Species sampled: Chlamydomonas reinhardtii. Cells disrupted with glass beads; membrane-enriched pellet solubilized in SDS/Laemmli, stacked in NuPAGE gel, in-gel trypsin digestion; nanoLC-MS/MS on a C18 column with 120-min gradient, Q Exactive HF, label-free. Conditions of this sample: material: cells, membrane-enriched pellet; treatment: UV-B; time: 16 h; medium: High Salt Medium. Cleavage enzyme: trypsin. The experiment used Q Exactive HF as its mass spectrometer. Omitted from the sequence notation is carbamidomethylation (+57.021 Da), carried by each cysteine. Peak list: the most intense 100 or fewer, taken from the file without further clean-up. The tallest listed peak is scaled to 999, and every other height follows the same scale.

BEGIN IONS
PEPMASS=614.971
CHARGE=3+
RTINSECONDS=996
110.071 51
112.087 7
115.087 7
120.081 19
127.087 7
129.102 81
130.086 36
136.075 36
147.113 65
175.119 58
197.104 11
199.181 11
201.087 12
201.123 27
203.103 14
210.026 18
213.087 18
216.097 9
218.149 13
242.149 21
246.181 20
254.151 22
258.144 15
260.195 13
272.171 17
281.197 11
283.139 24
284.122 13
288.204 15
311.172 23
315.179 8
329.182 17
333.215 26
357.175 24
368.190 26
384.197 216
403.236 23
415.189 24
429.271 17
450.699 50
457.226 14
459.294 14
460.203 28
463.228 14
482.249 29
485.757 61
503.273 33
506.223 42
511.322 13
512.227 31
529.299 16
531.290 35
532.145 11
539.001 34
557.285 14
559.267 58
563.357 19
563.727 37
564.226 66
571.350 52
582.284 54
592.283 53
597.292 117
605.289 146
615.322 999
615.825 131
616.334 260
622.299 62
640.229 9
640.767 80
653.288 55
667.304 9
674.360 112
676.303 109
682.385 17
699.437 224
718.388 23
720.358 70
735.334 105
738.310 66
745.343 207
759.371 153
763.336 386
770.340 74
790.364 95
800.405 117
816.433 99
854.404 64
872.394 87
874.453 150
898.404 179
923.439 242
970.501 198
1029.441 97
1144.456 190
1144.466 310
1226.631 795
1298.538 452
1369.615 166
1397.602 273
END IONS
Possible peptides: {"EGRDFASHEDPGVLSVK": 0.99}
Formula: C79H123N23O28 | Theoretical neutral mass: 1841.8908 Da | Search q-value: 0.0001 | Source protein: Transaldolase (CHLRE_01g032650v5, A0A2K3E6V1) | Position in protein: 263-279
Marked peaks: 110.071 [immonium H], 112.087 [immonium R-NH3], 120.081 [immonium F], 129.102 [y1-H2O], 130.086 [y1-NH3], 147.113 [y1], 246.181 [y2], 254.151 [int PGV], 315.179 [a3], 333.215 [y3], 429.271 [y4-NH3], 450.699 [b8++], 506.223 [b9-H2O++], 563.727 [b10-H2O++], 564.226 [b10-NH3++], 640.767 [b12-H2O++], 676.303 [b6], 699.437 [y7], 763.336 [b7], 790.364 [b15-H2O++], 1029.441 [b9], 1144.466 [b10], 1298.538 [b12], 1369.615 [a13], 1397.602 [b13]